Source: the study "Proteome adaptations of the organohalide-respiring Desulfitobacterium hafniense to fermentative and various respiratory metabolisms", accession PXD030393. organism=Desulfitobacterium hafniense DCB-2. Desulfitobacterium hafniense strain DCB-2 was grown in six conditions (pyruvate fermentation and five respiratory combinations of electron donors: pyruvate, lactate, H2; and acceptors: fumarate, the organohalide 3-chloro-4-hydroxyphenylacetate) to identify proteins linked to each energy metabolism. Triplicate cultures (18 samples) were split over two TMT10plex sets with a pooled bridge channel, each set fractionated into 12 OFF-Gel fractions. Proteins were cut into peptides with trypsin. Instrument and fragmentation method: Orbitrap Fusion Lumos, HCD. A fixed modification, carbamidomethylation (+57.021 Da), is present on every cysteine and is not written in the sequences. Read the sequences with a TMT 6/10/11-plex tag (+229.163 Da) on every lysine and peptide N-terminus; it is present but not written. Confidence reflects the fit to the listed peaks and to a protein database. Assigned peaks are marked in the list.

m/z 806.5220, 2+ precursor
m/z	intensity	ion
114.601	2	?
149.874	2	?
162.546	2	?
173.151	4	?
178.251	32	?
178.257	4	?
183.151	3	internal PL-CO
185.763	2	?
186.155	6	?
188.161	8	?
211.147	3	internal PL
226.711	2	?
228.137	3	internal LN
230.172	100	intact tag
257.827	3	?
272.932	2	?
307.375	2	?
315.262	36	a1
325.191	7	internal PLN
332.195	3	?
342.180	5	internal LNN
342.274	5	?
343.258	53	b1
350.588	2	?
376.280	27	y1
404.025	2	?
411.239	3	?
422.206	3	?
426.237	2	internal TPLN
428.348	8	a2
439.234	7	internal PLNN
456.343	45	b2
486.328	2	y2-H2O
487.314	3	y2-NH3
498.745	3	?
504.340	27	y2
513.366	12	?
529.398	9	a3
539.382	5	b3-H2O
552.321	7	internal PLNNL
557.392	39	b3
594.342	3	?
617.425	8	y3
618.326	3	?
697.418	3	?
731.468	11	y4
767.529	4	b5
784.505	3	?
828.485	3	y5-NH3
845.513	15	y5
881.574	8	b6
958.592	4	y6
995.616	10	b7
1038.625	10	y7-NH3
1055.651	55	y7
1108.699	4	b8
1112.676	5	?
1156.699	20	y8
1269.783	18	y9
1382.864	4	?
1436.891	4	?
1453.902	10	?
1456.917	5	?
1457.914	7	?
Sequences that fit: {"ILTPLNNLQK": 0.99}
Modified residues: only the fixed ones | Molecular formula: C68[13C]8H132N16[15N]2O19 | Monoisotopic mass: 1611.0125 Da | Matched intensity: 79% | Bonds covered: 9 of 9 | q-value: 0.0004 | Organism: Desulfitobacterium hafniense | Measured neutral mass: 1611.029 Da